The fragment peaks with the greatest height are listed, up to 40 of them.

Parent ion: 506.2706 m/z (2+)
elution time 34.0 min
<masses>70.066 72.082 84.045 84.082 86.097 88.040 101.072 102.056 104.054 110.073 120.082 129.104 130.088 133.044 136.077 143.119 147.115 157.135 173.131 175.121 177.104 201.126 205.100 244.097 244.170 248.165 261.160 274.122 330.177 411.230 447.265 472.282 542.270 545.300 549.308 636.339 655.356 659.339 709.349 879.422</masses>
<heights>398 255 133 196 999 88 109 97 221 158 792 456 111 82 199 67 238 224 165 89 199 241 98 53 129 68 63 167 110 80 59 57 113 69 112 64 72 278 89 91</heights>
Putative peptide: ENLLMYTK, probability 95%
PTMs: none; Elemental formula: C45H74N10O14S; Intensity explained: 42%; Bond coverage: 6 of 7; Source protein: Sphingomyelin phosphodiesterase 4 (SMPD4, Q9NXE4); Protein positions: 475-482; Observed mass: 1010.527 Da; Termini: one end was not made by the enzyme; Order not shown by the fragments: E1-N2
Peaks accounted for:
- y1+, 147.12
- y2+, 248.17
- y3+, 411.23
- y4+, 542.27
- y5+, 655.36
- b2+, 244.10
- y1-H2O+, 129.10
- y1-NH3+, 130.09
- a1+, 102.06
- imm(E-H2O), 84.05
- imm(K-NH3), 84.08
- imm(L/I), 86.10
- imm(M), 104.05
- imm(Y), 136.08

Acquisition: Biological source: Homo sapiens. Human proximal tubular HK-2 cells were exposed to sodium oxalate (with sodium selenite also studied) to investigate oxalate-induced injury and ferroptosis by label-free proteomics. These runs hold untreated HK-2 cells and sodium oxalate-treated cells, three replicates each. Sample details: strain: HK-2; material: cells; treatment: sodium oxalate. The sample was digested using trypsin. Instrument and fragmentation method: Q Exactive, HCD.